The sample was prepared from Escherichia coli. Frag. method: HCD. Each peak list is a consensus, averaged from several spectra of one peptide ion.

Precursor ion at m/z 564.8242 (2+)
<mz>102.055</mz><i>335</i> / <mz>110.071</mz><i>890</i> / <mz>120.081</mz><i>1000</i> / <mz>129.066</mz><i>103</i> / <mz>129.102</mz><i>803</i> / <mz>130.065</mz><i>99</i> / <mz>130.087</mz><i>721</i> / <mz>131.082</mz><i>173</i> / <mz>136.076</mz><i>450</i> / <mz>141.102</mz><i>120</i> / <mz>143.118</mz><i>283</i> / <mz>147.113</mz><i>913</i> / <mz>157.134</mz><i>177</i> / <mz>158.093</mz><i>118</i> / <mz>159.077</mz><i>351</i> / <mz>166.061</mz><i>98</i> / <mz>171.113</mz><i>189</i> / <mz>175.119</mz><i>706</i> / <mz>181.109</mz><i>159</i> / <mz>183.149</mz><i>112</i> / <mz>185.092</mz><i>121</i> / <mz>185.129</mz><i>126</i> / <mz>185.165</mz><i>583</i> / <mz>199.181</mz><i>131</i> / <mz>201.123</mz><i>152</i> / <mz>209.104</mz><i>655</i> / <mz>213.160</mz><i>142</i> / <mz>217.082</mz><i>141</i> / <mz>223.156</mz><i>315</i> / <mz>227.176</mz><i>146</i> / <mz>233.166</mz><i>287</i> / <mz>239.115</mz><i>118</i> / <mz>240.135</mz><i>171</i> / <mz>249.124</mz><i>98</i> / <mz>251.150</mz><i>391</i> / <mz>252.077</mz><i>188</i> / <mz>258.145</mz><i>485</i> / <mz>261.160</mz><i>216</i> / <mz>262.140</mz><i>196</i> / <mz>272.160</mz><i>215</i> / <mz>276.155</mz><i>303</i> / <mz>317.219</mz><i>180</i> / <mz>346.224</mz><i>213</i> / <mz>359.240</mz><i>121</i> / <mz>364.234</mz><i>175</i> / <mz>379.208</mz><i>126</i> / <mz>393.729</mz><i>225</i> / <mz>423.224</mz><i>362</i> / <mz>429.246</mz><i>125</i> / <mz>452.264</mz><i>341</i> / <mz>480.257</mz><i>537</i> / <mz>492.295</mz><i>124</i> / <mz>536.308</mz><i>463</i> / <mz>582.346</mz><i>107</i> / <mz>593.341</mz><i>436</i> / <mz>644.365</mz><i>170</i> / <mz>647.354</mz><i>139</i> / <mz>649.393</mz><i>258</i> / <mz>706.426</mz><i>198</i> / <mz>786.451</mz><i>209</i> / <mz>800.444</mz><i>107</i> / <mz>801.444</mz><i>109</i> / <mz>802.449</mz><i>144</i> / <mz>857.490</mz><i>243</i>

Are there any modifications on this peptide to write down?
No, none to report.

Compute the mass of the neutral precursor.
Take the m/z, subtract 1.00728, multiply what remains by 2, and you get 1127.634 Da.

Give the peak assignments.
y1 (147.113), y2 (276.155), y3 (423.224), y4 (536.308), y5 (649.393), y6 (786.451), y6^2+ (393.729), y7 (857.490), y7^2+ (429.246), b2 (159.077), b3 (272.160), b5 (480.257), b6 (593.341), b7 (706.426), y1-H2O (129.102), y1-NH3 (130.087), y2-H2O (258.145), a2 (131.082), a5 (452.264), GI-CO internal (143.118), IA-CO internal (157.134), GI internal (171.113), AH-CO internal (181.109), IA internal (185.129), IL-CO internal (199.181), AH internal (209.104), HI-CO internal (223.156), IL internal (227.176), LF-CO internal (233.166), HI internal (251.150), LF internal (261.160), HIL internal (364.234), GIAH internal (379.208), Imm-E (102.055), Imm-H (110.071), Imm-F (120.081)

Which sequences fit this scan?
- TGIAHILFEK [very strong, 99%]